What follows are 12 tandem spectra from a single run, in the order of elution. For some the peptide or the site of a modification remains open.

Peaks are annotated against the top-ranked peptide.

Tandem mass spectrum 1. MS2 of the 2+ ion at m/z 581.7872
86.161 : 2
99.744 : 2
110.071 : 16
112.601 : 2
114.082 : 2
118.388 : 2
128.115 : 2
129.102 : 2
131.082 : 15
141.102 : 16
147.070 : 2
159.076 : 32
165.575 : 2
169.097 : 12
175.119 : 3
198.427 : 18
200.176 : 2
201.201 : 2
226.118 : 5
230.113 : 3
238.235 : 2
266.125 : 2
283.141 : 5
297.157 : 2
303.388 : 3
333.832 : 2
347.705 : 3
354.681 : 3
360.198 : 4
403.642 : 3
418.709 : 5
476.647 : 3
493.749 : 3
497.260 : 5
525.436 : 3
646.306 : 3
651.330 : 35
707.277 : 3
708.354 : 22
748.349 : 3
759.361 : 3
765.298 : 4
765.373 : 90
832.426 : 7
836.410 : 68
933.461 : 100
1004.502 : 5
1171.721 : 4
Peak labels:
175.119 y1+ +R
360.198 y3+ +AN
497.260 y4+ +H
651.330 y6+ +PG
708.354 y7+ +G
354.681 y7++
765.373 y8+ +G
836.410 y9+ +A
418.709 y9++
933.461 y10+ +P
1004.502 y11+ +A
159.076 b2+ +SA
230.113 b3+ +A
748.349 y8-NH3+
131.082 a2+
141.102 internal AP-CO
169.097 internal AP
226.118 internal PAG
266.125 internal GHA
283.141 internal PAGG
297.157 internal APAG
110.071 imm(H)
Best candidate: SAAPAGGPGHANR
Reliability: 99%
Close rivals: n/a
PTMs: none | Elemental formula: C47H75N19O16 | Mass error: -3.5 ppm | Cleavages seen: 9 of 12

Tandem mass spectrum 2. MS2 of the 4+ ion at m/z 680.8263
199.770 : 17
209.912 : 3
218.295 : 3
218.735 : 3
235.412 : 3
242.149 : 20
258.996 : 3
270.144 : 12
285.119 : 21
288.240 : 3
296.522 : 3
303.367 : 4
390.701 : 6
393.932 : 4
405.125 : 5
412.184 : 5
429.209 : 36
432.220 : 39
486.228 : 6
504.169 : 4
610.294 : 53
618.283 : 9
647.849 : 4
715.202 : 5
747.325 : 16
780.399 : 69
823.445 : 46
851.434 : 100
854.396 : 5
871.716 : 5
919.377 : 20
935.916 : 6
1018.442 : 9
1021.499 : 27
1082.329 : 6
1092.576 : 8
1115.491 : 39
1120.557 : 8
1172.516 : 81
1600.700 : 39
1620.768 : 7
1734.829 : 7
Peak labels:
432.220 y4+
618.283 y6+ +GE
747.325 y7+ +E
919.377 y9+ +GD
1018.442 y10+ +V
1600.700 y16+
610.294 b6+
780.399 b8+ +IG
390.701 b8++
851.434 b9+ +A
1021.499 b11+ +P(+15.99)G
823.445 a9+
242.149 internal IGA
270.144 internal P(+15.99)GV
285.119 internal P(+15.99)GN
Best candidate: RGPP(+15.99)GEIGAP(+15.99)GVP(+15.99)GNKGP(+15.99)VGDEGEP(+15.99)GSR
Reliability: 35%
Close rivals: n/a

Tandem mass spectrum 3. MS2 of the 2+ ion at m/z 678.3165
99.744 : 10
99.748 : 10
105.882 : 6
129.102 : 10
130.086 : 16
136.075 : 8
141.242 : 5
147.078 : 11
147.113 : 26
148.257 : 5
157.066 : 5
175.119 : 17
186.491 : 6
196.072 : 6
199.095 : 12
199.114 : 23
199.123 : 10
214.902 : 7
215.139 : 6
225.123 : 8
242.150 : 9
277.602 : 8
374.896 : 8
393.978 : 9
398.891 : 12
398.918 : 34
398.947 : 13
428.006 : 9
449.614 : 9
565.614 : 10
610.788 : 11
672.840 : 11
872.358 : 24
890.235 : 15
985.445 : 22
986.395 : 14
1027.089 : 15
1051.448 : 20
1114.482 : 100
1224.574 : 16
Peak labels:
147.113 y1+ +K
872.358 y8+
985.445 y9+ +L
1114.482 y10+ +E
242.150 b2+ +IQ
1051.448 b9+
129.102 y1-H2O+
130.086 y1-NH3+
225.123 b2-NH3+
Best candidate: IQELESEAESAK plus a sodium ion in place of a proton (+21.982 Da), site not determined
Reliability: 40%
Close rivals: n/a

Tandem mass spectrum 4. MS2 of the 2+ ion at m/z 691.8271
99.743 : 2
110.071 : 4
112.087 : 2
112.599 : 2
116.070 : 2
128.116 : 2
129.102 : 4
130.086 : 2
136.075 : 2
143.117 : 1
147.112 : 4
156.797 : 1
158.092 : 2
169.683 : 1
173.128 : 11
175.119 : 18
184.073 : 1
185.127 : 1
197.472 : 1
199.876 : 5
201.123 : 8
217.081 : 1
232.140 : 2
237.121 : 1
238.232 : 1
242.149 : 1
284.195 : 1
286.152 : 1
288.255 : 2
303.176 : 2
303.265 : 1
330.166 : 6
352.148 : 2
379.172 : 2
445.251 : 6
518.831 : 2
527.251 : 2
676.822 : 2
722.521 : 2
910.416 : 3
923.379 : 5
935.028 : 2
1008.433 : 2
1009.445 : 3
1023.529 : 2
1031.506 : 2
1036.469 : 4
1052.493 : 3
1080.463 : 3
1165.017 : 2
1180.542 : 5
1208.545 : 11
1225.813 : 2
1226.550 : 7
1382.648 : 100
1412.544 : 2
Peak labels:
175.119 y1+ +R
303.176 y2+ +Q
445.251 y4+ +AA
1031.506 y9+
201.123 b2+ +SL
352.148 b3+ +E(+21.98)
1009.445 b9+
1208.545 b11+ +AQ
158.092 y1-NH3+
286.152 y2-NH3+
173.128 a2+
1180.542 a11+
1382.648 prec+
330.166 internal ISE
112.087 imm(R-NH3)
Best candidate: SLEISEQEAAQR with a sodium ion in place of a proton (+21.982 Da) (unlocalised)
Reliability: 90%
Close rivals: n/a

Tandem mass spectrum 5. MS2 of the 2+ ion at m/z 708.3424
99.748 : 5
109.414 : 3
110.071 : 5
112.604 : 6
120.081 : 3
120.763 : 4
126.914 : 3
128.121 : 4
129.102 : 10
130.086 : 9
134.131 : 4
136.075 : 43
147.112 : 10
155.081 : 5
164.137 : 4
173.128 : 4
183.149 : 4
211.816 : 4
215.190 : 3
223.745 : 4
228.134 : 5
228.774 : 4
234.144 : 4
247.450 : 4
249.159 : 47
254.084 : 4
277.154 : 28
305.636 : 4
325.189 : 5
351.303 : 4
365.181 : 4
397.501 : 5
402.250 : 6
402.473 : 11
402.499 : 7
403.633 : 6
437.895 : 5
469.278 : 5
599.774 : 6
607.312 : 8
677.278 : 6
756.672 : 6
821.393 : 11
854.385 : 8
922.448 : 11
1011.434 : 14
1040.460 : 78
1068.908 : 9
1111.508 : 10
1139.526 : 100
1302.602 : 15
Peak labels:
147.112 y1+ +K
234.144 y2+ +S
854.385 y8+
1040.460 y10+ +GE
1139.526 y11+ +V
1302.602 y12+ +Y
277.154 b2+ +IY
1111.508 b10+
129.102 y1-H2O+
130.086 y1-NH3+
249.159 a2+
136.075 imm(Y)
Best candidate: IYVGENEIGNASK + a sodium ion in place of a proton (+21.982 Da) (site open)
Reliability: 90%
Close rivals: n/a

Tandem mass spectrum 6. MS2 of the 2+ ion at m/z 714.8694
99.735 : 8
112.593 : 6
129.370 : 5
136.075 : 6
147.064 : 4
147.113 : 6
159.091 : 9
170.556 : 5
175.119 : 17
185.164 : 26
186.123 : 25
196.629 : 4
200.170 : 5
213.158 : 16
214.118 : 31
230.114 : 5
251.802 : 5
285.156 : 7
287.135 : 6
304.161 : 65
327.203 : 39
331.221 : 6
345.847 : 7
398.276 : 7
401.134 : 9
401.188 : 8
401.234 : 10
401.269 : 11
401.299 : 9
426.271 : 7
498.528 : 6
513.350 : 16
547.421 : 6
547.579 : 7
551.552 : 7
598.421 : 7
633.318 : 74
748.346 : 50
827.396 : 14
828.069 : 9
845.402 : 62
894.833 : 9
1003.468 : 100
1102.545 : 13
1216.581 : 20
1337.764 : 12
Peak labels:
175.119 y1+ +R
304.161 y2+ +E
633.318 y5+ +TID
748.346 y6+ +N(+0.98)
845.402 y7+ +P
1003.468 y9+ +AS
1102.545 y10+ +V
1216.581 y11+ +N
213.158 b2+ +LV
327.203 b3+ +N
426.271 b4+ +V
287.135 y2-NH3+
827.396 y7-H2O+
185.164 a2+
398.276 a4+
186.123 internal VN-CO
214.118 internal VN
285.156 internal NVA
Best candidate: LVNVASPN(+0.98)TIDER
Reliability: 99%
Close rivals: n/a
PTMs: deamidation on N8 | Elemental formula: C60H101N17O23 | Mass error: -1.0 ppm | Cleavages seen: 8 of 12

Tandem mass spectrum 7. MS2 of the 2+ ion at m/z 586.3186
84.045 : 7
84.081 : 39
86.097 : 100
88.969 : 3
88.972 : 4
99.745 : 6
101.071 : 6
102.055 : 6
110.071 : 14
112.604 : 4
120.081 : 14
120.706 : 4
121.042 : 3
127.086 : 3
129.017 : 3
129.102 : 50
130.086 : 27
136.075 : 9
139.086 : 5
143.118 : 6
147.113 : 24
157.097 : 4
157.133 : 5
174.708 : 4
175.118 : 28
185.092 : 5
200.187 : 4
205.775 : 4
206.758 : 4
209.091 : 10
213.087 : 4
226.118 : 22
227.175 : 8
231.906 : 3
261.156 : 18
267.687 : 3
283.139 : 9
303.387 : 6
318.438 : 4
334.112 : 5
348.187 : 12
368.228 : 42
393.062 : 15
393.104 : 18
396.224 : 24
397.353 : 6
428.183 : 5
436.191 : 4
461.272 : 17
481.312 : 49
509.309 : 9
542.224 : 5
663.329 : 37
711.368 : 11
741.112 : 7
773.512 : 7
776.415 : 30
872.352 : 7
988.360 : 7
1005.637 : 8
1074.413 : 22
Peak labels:
147.113 y1+ +K
261.156 y2+ +N
348.187 y3+ +S
461.272 y4+ +L
663.329 y6+ +SD
776.415 y7+ +I
226.118 b2+ +KN(-17.03)
283.139 b3+ +G
396.224 b4+ +L
509.309 b5+ +I
711.368 b7+ +SD
129.102 y1-H2O+
130.086 y1-NH3+
209.091 b2-NH3+
368.228 a4+
481.312 a5+
227.175 internal LI
84.081 imm(K-NH3)
86.097 imm(L/I)
Best candidate: KN(-17.03)GLISDLSNK
Reliability: 75%
Close rivals: n/a

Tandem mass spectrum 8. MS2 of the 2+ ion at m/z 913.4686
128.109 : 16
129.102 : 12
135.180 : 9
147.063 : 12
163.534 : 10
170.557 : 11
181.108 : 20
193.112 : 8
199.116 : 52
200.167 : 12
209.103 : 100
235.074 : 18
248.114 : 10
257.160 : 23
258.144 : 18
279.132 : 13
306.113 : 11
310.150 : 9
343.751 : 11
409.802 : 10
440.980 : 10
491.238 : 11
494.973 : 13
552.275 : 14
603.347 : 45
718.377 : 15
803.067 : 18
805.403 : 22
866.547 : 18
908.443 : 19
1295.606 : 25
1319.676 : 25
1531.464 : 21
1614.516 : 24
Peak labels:
603.347 y6+
718.377 y7+ +N(+0.98)
805.403 y8+ +S
209.103 b2+ +HA
310.150 b3+ +T
552.275 b5+ +IE
908.443 b8+ +LDQ
129.102 y1-H2O+
257.160 y2-H2O+
258.144 y2-NH3+
181.108 a2+
Best candidate: HATIELDQLSN(+0.98)GSAIQK
Reliability: 85%
Close rivals: n/a
PTMs: deamidation on N11 | Elemental formula: C77H128N22O29 | Mass error: +0.5 ppm | Cleavages seen: 7 of 16

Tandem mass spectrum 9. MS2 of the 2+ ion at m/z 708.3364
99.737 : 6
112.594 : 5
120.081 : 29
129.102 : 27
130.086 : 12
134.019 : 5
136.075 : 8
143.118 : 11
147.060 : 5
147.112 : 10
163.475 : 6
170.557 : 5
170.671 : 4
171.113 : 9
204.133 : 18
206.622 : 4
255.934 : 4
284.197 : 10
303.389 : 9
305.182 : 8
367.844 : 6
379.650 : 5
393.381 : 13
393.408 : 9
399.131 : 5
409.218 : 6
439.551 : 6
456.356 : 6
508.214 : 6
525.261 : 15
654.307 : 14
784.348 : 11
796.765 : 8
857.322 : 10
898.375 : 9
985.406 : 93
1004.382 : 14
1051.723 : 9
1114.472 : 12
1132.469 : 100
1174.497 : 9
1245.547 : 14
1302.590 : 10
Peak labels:
147.112 y1+ +K
204.133 y2+ +G
305.182 y3+ +T
654.307 y6+ +E(+21.98)PT
898.375 y8+ +ED
985.406 y9+ +S
1132.469 y10+ +F
1245.547 y11+ +I
1302.590 y12+ +G
171.113 b2+ +IG
284.197 b3+ +I
129.102 y1-H2O+
130.086 y1-NH3+
1114.472 y10-H2O+
143.118 a2+
120.081 imm(F)
Best candidate: IGIFSEDEPTTGK + a sodium ion in place of a proton (+21.982 Da) (site open)
Reliability: 90%
Close rivals: n/a

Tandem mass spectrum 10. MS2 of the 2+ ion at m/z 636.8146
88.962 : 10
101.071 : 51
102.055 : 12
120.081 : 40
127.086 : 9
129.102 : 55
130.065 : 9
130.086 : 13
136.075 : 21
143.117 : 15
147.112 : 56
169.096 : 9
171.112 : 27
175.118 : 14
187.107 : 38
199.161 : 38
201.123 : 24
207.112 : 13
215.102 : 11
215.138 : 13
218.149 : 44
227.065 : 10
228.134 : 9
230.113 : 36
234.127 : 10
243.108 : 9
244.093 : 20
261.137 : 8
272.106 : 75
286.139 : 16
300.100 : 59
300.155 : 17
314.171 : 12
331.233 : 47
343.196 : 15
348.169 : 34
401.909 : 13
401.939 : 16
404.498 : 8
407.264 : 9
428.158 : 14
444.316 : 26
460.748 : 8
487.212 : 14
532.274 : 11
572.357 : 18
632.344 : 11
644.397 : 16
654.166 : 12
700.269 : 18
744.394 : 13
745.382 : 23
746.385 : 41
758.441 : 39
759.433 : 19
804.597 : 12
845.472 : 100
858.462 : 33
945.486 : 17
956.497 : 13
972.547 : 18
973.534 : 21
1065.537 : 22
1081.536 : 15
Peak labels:
147.112 y1+ +K
218.149 y2+ +A
331.233 y3+ +L
444.316 y4+ +L
644.397 y6+ +AE
758.441 y7+ +N
845.472 y8+ +S
973.534 y9+ +Q
300.100 b3+ +C(+39.99)GV
428.158 b4+ +Q
700.269 b7+ +SNA
129.102 y1-H2O+
130.086 y1-NH3+
201.123 y2-NH3+
956.497 y9-NH3+
272.106 a3+
314.171 internal AEL
101.071 imm(Q)
102.055 imm(E)
Best candidate: C(+39.99)GVQSNAELLAK
Reliability: 70%
Close rivals: n/a

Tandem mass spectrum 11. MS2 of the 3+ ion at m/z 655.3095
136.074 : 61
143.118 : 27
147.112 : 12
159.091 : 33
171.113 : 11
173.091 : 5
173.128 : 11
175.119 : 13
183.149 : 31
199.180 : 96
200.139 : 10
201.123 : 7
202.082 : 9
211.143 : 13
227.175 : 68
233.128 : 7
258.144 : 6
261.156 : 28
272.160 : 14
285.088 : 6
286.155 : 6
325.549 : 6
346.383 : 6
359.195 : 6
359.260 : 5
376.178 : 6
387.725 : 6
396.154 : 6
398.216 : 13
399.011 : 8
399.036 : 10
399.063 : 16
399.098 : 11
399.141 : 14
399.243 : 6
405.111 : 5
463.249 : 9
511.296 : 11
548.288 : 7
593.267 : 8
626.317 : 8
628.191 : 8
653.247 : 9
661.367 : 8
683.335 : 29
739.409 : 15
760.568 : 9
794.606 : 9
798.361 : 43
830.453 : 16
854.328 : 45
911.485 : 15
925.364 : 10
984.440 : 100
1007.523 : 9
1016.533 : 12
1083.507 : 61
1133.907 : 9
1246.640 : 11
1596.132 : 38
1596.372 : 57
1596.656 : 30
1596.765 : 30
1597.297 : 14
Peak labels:
147.112 y1+ +K
261.156 y2+ +N
398.216 y3+ +H
511.296 y4+ +L
830.453 y7+ +ATF
1016.533 y8+ +W
1246.640 y10+ +TE
171.113 b2+ +VA
143.118 a2+
272.160 a3+
159.091 imm(W)
Best candidate: VAEGDGTSTEWATFLHNK as its M+1 isotope
Reliability: 90%
Close rivals: n/a
PTMs: none | Elemental formula: C86H127N23O30 | Cleavages seen: 8 of 17 | Taxon: Schistosoma mansoni

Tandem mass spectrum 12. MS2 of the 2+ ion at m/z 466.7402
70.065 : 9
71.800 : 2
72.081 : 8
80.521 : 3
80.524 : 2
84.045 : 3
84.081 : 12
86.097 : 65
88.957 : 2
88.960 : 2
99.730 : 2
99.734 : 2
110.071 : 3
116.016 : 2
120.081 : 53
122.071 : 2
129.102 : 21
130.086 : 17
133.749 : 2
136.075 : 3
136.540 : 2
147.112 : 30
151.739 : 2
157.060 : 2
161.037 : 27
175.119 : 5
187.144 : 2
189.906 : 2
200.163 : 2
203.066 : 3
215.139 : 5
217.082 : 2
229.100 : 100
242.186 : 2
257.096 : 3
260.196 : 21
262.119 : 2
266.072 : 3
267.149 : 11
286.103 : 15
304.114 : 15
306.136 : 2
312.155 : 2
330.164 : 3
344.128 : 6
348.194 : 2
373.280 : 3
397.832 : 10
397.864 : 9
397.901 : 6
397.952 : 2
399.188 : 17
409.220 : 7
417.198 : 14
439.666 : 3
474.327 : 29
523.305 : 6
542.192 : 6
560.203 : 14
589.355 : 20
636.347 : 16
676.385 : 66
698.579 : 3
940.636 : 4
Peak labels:
147.112 y1+ +K
260.196 y2+ +I
373.280 y3+ +L
474.327 y4+ +T
589.355 y5+ +D
676.385 y6+ +S
257.096 b2+ +C(+39.99)I
344.128 b3+ +S
560.203 b5+ +DT
129.102 y1-H2O+
130.086 y1-NH3+
242.186 y2-H2O+
542.192 b5-H2O+
116.016 a1+
229.100 a2+
187.144 internal TL-CO
203.066 internal SD
215.139 internal TL
217.082 internal DT
286.103 internal SDT-H2O
304.114 internal SDT
312.155 internal DTL-H2O
330.164 internal DTL
417.198 internal ISDT
84.081 imm(K-NH3)
86.097 imm(L/I)
Best candidate: C(+39.99)ISDTLIK
Reliability: 70%
Close rivals: n/a

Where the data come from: The sample under study is from Schistosoma mansoni. Dissected worm fragments were sonicated, denatured with RapiGest, reduced, alkylated and trypsin-digested; 700 ng of peptides per run were separated over a 90 min gradient on a Q Exactive HF in positive mode with Top16 DDA. The sample: material: esophageal fragment of adult worm; time: adult, 45 days after mouse infection. Cleaved with trypsin. Recorded on Q Exactive HF.